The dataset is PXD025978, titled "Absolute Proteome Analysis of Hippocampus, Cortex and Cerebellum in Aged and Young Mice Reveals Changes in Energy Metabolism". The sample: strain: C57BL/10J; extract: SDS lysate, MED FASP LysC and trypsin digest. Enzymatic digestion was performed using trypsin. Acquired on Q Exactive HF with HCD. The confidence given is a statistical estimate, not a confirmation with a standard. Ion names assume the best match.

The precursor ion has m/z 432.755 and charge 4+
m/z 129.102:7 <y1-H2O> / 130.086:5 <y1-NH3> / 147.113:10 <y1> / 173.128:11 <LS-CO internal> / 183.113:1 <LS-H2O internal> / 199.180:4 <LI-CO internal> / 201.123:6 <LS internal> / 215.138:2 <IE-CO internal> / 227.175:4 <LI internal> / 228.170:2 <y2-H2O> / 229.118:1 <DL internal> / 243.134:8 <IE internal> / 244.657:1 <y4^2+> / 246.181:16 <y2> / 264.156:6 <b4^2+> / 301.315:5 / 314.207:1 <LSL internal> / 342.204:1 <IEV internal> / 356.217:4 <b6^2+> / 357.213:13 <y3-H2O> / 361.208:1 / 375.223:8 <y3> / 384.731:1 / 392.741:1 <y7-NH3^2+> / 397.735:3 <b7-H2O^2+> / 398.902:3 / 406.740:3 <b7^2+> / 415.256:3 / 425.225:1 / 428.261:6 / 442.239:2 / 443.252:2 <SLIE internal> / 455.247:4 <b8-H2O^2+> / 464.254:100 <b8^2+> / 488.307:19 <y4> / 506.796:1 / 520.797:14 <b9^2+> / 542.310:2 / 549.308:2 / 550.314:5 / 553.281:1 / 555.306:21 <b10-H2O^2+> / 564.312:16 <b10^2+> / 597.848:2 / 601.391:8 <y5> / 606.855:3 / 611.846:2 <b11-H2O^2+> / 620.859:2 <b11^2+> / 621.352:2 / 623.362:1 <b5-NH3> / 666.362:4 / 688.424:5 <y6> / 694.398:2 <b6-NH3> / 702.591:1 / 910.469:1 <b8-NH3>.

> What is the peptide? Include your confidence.
VRRDLATDLSLIEVK, high

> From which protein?
Microtubule-associated protein 2 (Map2, P20357), residues 906 to 920.

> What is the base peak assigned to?
The ion b8^2+ accounts for m/z 464.254: the first 8 residues (VRRDLATD), charge 2+.

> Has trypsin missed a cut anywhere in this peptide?
Missed cleavages: 2; C-terminal to R2 and R3.

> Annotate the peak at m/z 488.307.
Peak m/z 488.307 -> y4: the last 4 residues (IEVK), charge 1+.